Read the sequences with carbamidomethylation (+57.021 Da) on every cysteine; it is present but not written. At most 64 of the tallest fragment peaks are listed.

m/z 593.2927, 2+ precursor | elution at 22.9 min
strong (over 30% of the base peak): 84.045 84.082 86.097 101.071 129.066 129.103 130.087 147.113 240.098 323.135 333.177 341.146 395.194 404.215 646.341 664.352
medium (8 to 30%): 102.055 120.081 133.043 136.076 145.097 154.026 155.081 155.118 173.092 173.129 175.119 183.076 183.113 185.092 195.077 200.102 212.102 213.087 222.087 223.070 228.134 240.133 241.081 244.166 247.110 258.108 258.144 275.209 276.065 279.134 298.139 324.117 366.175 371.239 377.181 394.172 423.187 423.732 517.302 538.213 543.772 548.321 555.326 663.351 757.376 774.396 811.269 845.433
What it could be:
  (pyro)-QQTAQEIAGEK (0.99)
Modified residues: cyclisation to pyroglutamate on the N-terminus
Elemental formula: C49H80N14O20
Bonds covered: 8 of 10
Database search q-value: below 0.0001
Protein: Ankyrin 2 (ANK2, A0ABI7Y0V4)
Residues: 1681-1691
Observed mass: 1184.571 Da
Fragment annotation:
84.045 a1
84.082 Imm-K-NH3
86.097 Imm-L/I
101.071 Imm-Q
102.055 Imm-E
129.066 int AG
129.103 y1-H2O
130.087 y1-NH3
145.097 int TA-CO
147.113 y1
155.081 int TA-H2O
173.092 int TA
200.102 int AQ
212.102 a2
222.087 b2-H2O
223.070 b2-NH3
240.098 b2
258.108 int QE
258.144 y2-H2O
323.135 b3-H2O
324.117 b3-NH3
333.177 y3
341.146 b3
394.172 b4-H2O
404.215 y4
517.302 y5
646.341 y6
757.376 y7-NH3
774.396 y7
845.433 y8

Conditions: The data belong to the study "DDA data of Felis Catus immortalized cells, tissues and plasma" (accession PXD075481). Sample: Felis catus. The sample: material: brain tissue; health: healthy. enzyme=trypsin. Acquisition details: instrument Q Exactive HF, fragmentation HCD.